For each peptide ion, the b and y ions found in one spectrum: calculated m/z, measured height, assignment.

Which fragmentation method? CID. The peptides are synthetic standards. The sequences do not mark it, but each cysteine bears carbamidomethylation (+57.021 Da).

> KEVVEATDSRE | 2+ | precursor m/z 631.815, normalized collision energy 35
- 258.145 153 b2
- 293.166 2 b5(2+)
- 304.138 42 y5(2+)
- 304.162 42 y2
- 357.213 101 b3
- 379.208 27 b7(2+)
- 391.194 1000 y3
- 404.178 18 y7(2+)
- 453.712 61 y8(2+)
- 456.282 156 b4
- 480.238 14 b9(2+)
- 503.246 61 y9(2+)
- 506.221 96 y4
- 558.288 761 b10(2+)
- 567.767 294 y10(2+)
- 585.324 213 b5
- 607.268 294 y5
- 656.361 67 b6
- 678.305 390 y6
- 757.409 72 b7
- 807.348 385 y7
- 872.436 871 b8
- 906.416 427 y8
- 959.468 10 b9
- 1005.485 445 y9
- 1115.569 82 b10
- 1134.527 326 y10

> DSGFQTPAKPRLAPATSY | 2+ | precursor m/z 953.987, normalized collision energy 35
- 269.113 2 y2
- 370.161 12 y3
- 407.156 31 b4
- 441.198 2 y4
- 515.254 1 b10(2+)
- 535.215 22 b5
- 538.251 145 y5
- 552.314 6 y10(2+)
- 593.304 3 b11(2+)
- 609.288 29 y6
- 636.262 97 b6
- 636.359 97 y12(2+)
- 649.846 5 b12(2+)
- 685.365 9 b13(2+)
- 686.883 52 y13(2+)
- 722.372 5 y7
- 733.315 31 b7
- 733.891 13 b14(2+)
- 750.912 38 y14(2+)
- 769.410 57 b15(2+)
- 804.352 27 b8
- 819.934 58 b16(2+)
- 824.446 35 y15(2+)
- 852.957 107 y16(2+)
- 863.450 109 b17(2+)
- 878.473 29 y8
- 896.473 915 y17(2+)
- 932.447 147 b9
- 975.526 779 y9
- 1029.500 6 b10
- 1103.621 138 y10
- 1174.658 49 y11
- 1185.601 24 b11
- 1271.711 1000 y12
- 1298.685 41 b12
- 1369.722 293 b13
- 1372.758 188 y13
- 1466.775 3 b14
- 1500.817 35 y14
- 1537.812 8 b15
- 1638.860 2 b16
- 1647.885 2 y15
- 1704.907 1 y16
- 1725.892 1 b17

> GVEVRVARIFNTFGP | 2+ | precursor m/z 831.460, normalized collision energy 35
- 286.140 6 b3
- 320.160 9 y3
- 356.211 3 b7(2+)
- 385.208 11 b4
- 421.208 8 y4
- 434.262 16 b8(2+)
- 476.256 5 y8(2+)
- 535.251 8 y5
- 541.309 39 b5
- 561.309 2 y10(2+)
- 564.338 16 b10(2+)
- 621.359 44 b11(2+)
- 639.359 15 y11(2+)
- 640.378 58 b6
- 671.883 44 b12(2+)
- 682.320 4 y6
- 688.893 1000 y12(2+)
- 711.415 25 b7
- 745.417 76 b13(2+)
- 753.415 42 y13(2+)
- 773.928 177 b14(2+)
- 795.404 18 y7
- 802.949 19 y14(2+)
- 867.516 15 b8
- 951.505 17 y8
- 980.600 4 b9
- 1022.542 48 y9
- 1121.610 81 y10
- 1127.668 12 b10
- 1277.711 1 y11
- 1342.759 3 b12
- 1376.780 2 y12
- 1489.827 1 b13
- 1505.822 2 y13
- 1546.849 3 b14

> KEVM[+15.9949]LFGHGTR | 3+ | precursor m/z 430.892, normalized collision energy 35
- 167.098 30 y3(2+)
- 175.119 125 y1
- 179.110 5 b3(2+)
- 235.627 436 y4(2+)
- 252.628 19 b4(2+)
- 258.145 67 b2
- 264.138 245 y5(2+)
- 276.167 64 y2
- 309.170 16 b5(2+)
- 333.188 751 y3
- 337.672 224 y6(2+)
- 357.213 84 b3
- 382.704 39 b6(2+)
- 394.214 134 y7(2+)
- 411.215 97 b7(2+)
- 467.732 325 y8(2+)
- 470.247 312 y4
- 479.744 161 b8(2+)
- 504.249 113 b4
- 508.255 135 b9(2+)
- 517.266 670 y9(2+)
- 527.268 1000 y5
- 558.779 75 b10(2+)
- 581.787 994 y10(2+)
- 617.333 310 b5
- 674.337 282 y6
- 764.401 47 b6
- 787.421 143 y7
- 821.423 70 b7
- 934.456 31 y8

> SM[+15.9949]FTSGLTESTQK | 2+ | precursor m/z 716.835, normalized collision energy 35
- 235.075 207 b2
- 275.171 36 y2
- 347.174 6 y6(2+)
- 376.219 135 y3
- 382.143 213 b3
- 432.227 22 y8(2+)
- 463.251 492 y4
- 483.191 234 b4
- 526.267 34 y10(2+)
- 570.223 122 b5
- 592.294 360 y5
- 599.801 192 y11(2+)
- 627.244 58 b6
- 673.319 106 y12(2+)
- 693.341 866 y6
- 740.328 188 b7
- 806.425 245 y7
- 841.376 121 b8
- 863.447 727 y8
- 950.479 788 y9
- 970.419 237 b9
- 1051.527 616 y10
- 1057.451 85 b10
- 1158.498 54 b11
- 1198.595 1000 y11
- 1286.557 95 b12

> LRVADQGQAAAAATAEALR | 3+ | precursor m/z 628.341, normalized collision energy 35
- 185.134 3 b3(2+)
- 270.192 10 b2
- 278.166 9 b5(2+)
- 280.164 2 y5(2+)
- 288.203 134 y2
- 342.195 28 b6(2+)
- 359.240 141 y3
- 366.206 11 y7(2+)
- 369.261 26 b3
- 401.725 30 y8(2+)
- 434.735 49 b8(2+)
- 437.243 38 y9(2+)
- 440.298 24 b4
- 470.254 204 b9(2+)
- 472.762 53 y10(2+)
- 488.283 504 y4
- 505.773 463 b10(2+)
- 541.291 718 b11(2+)
- 555.325 195 b5
- 559.320 529 y5
- 572.309 74 y12(2+)
- 576.810 1000 b12(2+)
- 600.820 324 y13(2+)
- 612.328 976 b13(2+)
- 660.367 632 y6
- 662.852 773 b14(2+)
- 664.849 52 y14(2+)
- 683.383 47 b6
- 698.371 394 b15(2+)
- 722.363 30 y15(2+)
- 731.405 389 y7
- 740.405 50 b7
- 762.892 297 b16(2+)
- 802.442 249 y8
- 807.416 47 y17(2+)
- 868.464 121 b8
- 873.479 150 y9
- 885.466 131 y18(2+)
- 939.501 51 b9
- 944.516 48 y10
- 1010.538 42 b10
- 1015.553 26 y11
- 1081.575 32 b11
- 1143.612 9 y12
- 1152.612 25 b12
- 1200.633 3 y13
- 1223.649 17 b13
- 1514.756 3 y16